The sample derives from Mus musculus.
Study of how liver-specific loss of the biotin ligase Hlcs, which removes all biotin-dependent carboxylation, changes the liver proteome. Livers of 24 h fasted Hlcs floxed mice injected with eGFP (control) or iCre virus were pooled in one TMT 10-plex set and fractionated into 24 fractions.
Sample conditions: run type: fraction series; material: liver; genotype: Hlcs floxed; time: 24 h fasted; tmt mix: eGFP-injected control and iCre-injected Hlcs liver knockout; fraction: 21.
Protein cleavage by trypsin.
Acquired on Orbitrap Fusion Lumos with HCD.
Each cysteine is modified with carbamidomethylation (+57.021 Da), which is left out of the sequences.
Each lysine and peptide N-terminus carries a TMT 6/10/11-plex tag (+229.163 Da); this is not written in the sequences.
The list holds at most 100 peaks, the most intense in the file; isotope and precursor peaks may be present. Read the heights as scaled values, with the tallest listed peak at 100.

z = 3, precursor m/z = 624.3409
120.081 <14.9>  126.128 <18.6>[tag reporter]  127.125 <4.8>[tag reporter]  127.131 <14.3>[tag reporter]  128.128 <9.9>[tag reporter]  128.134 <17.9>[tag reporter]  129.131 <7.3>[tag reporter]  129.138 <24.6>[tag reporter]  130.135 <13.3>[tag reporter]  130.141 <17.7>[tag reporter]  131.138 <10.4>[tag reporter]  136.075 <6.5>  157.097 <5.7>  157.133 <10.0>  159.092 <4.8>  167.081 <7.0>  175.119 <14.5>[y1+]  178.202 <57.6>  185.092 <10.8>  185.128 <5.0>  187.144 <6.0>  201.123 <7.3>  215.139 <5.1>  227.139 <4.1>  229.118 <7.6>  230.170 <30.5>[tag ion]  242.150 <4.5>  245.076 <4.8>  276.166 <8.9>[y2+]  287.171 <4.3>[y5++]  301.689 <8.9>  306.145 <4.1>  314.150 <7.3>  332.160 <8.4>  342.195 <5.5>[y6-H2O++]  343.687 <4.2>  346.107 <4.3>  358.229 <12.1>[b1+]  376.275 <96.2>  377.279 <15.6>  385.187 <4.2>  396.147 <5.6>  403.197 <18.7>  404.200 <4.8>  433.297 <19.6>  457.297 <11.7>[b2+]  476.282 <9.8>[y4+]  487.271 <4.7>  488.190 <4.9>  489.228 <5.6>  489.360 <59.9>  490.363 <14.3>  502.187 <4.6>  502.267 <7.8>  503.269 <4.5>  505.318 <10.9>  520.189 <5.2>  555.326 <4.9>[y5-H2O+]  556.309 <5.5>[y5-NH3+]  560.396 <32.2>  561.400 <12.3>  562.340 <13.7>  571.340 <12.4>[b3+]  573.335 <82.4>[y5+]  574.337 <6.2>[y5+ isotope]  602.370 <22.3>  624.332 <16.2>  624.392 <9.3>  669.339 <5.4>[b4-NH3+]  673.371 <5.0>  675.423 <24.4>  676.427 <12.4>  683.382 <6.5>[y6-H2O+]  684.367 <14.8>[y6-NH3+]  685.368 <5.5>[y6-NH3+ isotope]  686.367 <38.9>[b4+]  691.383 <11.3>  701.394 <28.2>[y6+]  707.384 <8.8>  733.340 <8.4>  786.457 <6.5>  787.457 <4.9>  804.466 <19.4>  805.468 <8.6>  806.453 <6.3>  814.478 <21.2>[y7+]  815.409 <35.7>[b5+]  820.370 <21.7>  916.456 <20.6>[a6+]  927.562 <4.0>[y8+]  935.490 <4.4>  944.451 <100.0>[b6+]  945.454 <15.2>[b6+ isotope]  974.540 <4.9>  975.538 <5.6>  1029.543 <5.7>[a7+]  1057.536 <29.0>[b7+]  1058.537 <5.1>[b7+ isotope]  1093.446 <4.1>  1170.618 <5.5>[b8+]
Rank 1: QVNDEELLQPSLTR (almost certain, 99%)
Theoretical neutral mass: 1869.9999 Da
Bonds covered: 12 of 13
Protein match: Syntaxin-17 (Stx17, Q9D0I4)
Protein positions: 119-132
Order not fixed by the main ion series: S11-L12